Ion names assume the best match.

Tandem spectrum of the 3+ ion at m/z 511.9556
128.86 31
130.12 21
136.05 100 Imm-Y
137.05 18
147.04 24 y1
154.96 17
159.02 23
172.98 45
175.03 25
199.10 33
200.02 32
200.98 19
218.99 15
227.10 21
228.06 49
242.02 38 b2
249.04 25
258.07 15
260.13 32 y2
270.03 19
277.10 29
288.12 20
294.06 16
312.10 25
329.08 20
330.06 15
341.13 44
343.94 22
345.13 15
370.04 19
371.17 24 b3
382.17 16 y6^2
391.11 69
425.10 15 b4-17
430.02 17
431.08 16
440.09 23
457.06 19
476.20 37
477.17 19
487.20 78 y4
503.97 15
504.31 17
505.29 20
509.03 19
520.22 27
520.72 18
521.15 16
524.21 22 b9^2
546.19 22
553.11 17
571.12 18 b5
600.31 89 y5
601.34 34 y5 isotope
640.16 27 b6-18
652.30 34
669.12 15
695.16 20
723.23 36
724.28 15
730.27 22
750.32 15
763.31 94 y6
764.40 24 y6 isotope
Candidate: LQEAESIYINILK (99%)
Mods: none
Mass error: -0.0 ppm
Explained intensity: 35%
Bonds covered: 8 of 12
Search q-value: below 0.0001
Source protein: Methyltransferase FkbM family (Tery_1251, Q116H8)
Species: Trichodesmium erythraeum
Observed mass: 1532.845 Da

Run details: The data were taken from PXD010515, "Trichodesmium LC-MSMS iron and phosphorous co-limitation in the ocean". The analysed material came from Trichodesmium erythraeum IMS101. Sample conditions: strain: IMS101. The proteins were cleaved with trypsin. For these measurements the instrument was Orbitrap Fusion. The fragment scans are low resolution (about ±0.5 m/z).